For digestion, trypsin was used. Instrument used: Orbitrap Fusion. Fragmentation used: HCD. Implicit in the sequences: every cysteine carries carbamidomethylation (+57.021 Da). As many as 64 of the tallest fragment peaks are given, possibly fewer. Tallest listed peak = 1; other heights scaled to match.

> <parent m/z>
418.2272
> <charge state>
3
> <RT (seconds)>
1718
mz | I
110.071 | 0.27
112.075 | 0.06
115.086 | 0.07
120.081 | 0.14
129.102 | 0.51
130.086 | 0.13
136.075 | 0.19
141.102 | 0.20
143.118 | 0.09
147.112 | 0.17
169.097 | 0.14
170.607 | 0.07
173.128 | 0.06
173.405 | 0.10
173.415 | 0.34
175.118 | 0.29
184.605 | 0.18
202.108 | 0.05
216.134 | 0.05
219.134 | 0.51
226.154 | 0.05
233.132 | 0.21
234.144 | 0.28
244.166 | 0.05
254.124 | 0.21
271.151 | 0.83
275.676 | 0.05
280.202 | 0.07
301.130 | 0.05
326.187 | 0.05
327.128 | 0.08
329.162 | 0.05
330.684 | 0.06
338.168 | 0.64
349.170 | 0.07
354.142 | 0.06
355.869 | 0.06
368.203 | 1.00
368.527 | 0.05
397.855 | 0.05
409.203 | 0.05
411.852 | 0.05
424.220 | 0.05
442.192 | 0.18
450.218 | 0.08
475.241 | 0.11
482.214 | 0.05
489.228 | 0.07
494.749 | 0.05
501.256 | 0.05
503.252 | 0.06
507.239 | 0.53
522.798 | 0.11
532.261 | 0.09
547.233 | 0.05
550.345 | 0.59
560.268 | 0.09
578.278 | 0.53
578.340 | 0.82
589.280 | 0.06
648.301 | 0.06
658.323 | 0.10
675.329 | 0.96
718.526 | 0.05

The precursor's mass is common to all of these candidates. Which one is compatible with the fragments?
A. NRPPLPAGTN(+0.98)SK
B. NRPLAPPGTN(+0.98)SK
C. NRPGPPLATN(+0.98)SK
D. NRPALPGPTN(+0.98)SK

NRPPLPAGTN(+0.98)SK, choice A. Per candidate, the matched b and y ions number 14 for A, 9 for B, 7 for C and 7 for D.

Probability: 0.99
Ions assigned:
- 368.203: b3
- 675.329: y7
- 271.151: b2
- 578.340: b5
- 338.168: y7^2+
- 550.345: a5
- 507.239: y5
- 578.278: y6
- 129.102: y1-18
- 234.144: y2
- 254.124: y5^2+
- 233.132: b4^2+
- 141.102: int. PA-28
- 184.605: b3^2+
- 442.192: int. PAGTN(+0.98)
- 147.112: y1
- 169.097: int. PA
- 130.086: y1-17
- 560.268: y6-18
- 450.218: y4
- 489.228: y5-18
- 349.170: y3
- 216.134: y2-18
- 329.162: y7-18^2+
- 501.256: b10-18^2+